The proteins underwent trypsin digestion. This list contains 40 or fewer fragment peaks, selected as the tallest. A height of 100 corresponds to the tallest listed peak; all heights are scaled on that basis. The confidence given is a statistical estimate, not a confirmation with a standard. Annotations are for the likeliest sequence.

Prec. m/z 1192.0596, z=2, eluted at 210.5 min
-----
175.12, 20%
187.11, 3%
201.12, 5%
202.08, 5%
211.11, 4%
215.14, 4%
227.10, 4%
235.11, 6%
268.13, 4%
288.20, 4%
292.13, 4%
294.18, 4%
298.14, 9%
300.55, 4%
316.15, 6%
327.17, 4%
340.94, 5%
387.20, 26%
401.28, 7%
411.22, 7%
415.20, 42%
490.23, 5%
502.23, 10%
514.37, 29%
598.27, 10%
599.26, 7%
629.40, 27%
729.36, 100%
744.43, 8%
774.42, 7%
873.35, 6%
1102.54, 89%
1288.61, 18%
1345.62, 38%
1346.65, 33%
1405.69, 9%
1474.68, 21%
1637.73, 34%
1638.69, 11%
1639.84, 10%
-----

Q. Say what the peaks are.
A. y1+ 175.12; y2+ 288.20; y3+ 401.28; y4+ 514.37; y5+ 629.40; y6+ 744.43; y10+ 1102.54; y11+ 1288.61; y12+ 1345.62; y13+ 1474.68; y14+ 1637.73; b2-NH3+ 211.11; b3-NH3+ 268.13; b4-NH3+ 415.20; b5-NH3+ 502.23; b7-NH3+ 729.36; int SN 202.08; int GFS 292.13

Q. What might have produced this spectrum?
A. INGFSNLYEGWGGEDDDLLLR - high, 99%

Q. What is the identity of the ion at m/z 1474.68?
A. The signal at m/z 1474.68 corresponds to y13+, namely the last 13 residues (EGWGGEDDDLLLR), charge 1+.